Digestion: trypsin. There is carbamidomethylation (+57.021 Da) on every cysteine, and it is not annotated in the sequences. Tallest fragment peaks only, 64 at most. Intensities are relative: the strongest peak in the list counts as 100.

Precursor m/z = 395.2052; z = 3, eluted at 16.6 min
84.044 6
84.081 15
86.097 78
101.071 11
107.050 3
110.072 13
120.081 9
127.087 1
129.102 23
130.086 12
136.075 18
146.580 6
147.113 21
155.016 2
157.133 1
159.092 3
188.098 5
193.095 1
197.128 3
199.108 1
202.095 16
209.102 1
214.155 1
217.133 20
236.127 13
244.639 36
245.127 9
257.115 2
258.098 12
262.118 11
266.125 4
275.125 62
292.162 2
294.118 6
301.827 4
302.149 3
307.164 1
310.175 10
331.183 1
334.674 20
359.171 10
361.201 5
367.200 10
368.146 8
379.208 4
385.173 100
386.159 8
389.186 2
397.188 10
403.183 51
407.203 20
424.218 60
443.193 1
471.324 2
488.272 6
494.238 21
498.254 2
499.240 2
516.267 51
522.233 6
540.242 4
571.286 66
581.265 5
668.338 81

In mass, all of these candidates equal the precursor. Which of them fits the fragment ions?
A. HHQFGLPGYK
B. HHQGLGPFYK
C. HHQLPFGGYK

Chosen: C (HHQLPFGGYK). For the b and y ions, the match counts are 6 for A, 5 for B and 12 for C.

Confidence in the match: almost certain, 99%
Fragment annotation: imm Q-17 84.04 | imm K-17 84.08 | imm L/I 86.10 | imm Q 101.07 | imm H 110.07 | imm F 120.08 | y1-18 129.10 | y1-17 130.09 | imm Y 136.08 | y1 147.11 | b3^2+ 202.10 | int. PF-28 217.13 | int. PF 245.13 | b2-18 257.12 | int. FGG 262.12 | int. HQ 266.13 | b2 275.13 | int. PFG 302.15 | b5^2+ 307.16 | y2 310.18 | y6^2+ 334.67 | int. PFGG 359.17 | y3 367.20 | int. HQL 379.21 | b3-18 385.17 | b3-17 386.16 | b3 403.18 | y4 424.22 | a4 488.27 | b4-18 498.25 | b4-17 499.24 | b4 516.27 | int. PFGGY 522.23 | y5 571.29 | y6 668.34